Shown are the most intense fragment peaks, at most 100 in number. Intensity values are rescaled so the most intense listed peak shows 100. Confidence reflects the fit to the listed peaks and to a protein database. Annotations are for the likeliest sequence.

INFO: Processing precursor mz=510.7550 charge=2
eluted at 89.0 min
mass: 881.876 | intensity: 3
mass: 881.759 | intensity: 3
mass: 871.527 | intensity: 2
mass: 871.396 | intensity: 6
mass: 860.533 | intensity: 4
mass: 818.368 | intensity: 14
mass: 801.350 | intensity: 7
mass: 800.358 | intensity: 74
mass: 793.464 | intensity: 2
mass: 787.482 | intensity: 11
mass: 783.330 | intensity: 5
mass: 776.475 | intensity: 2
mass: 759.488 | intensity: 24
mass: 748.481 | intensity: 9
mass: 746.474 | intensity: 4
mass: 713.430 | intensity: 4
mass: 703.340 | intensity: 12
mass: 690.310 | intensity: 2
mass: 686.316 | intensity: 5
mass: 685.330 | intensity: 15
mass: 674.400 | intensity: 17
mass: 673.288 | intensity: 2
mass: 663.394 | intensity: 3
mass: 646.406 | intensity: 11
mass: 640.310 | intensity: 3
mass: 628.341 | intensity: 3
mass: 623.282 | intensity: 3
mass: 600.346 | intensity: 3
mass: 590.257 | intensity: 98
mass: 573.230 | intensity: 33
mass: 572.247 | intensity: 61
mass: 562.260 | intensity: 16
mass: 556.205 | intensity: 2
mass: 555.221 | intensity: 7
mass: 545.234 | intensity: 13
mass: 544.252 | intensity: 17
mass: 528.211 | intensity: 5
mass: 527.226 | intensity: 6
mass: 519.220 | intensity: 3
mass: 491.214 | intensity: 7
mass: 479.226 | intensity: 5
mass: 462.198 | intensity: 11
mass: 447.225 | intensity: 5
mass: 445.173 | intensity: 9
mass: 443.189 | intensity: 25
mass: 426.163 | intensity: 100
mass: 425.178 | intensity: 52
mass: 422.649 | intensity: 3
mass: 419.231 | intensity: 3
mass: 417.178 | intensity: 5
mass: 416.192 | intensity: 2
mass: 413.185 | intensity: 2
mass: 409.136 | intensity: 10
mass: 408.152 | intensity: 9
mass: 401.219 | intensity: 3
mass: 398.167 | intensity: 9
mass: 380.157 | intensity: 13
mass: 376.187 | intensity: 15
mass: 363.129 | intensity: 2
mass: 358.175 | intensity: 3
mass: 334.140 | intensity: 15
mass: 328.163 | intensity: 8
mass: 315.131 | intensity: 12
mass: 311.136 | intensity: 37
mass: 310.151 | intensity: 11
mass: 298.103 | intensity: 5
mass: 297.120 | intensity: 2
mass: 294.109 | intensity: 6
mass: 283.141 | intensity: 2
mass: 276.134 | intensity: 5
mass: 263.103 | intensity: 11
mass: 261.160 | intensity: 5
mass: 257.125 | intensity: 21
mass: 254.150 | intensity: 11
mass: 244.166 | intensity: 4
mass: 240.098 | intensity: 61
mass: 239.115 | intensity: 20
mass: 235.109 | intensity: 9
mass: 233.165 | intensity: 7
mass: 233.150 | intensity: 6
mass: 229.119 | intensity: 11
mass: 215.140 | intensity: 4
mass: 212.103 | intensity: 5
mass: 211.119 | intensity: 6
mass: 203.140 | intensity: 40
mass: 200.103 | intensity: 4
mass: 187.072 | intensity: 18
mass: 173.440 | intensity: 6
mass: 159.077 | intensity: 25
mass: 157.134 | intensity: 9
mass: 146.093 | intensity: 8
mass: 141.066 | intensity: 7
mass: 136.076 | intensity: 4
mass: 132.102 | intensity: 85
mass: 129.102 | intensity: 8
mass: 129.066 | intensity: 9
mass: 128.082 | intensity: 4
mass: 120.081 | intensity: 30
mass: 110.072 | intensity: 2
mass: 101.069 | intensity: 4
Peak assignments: 101.069: a1 | 120.081: Imm-F | 132.102: y1 | 159.077: int(AD-CO) | 187.072: int(AD) | 200.103: int(QA) | 203.140: y2 | 229.119: int(LD) | 233.165: int(FL-CO) | 235.109: int(DF-CO) | 239.115: b2-H2O | 240.098: b2-NH3 | 257.125: b2 | 261.160: int(FL) | 263.103: int(DF) | 310.151: b3-H2O | 311.136: b3-NH3 | 315.131: int(QAD) | 328.163: b3 | 334.140: int(ADF) | 376.187: int(DFL) | 425.178: b4-H2O | 426.163: b4-NH3 | 443.189: b4 | 447.225: int(ADFL) | 462.198: int(QADF) | 491.214: int(DFLD) | 562.260: a5 | 572.247: b5-H2O | 573.230: b5-NH3 | 590.257: b5 | 685.330: b6-H2O | 686.316: b6-NH3 | 703.340: b6 | 800.358: b7-H2O | 801.350: b7-NH3 | 818.368: b7 | 871.396: b8-H2O
Call: QQADFLDAL
Estimated probability: 99%
Not ruled out: nothing close
Monoisotopic mass: 1019.4924 Da
Error: +3.0 ppm
Explained intensity: 73%
Source protein: X-ray repair cross-complementing protein 5 (XRCC5, P13010)
Observed mass: 1019.495 Da
Order not shown by the fragments: none

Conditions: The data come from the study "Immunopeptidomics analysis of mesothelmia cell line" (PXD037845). The sample material stems from Homo sapiens. A protease was not used on the sample before the peptides were measured. The instrument was Orbitrap Fusion.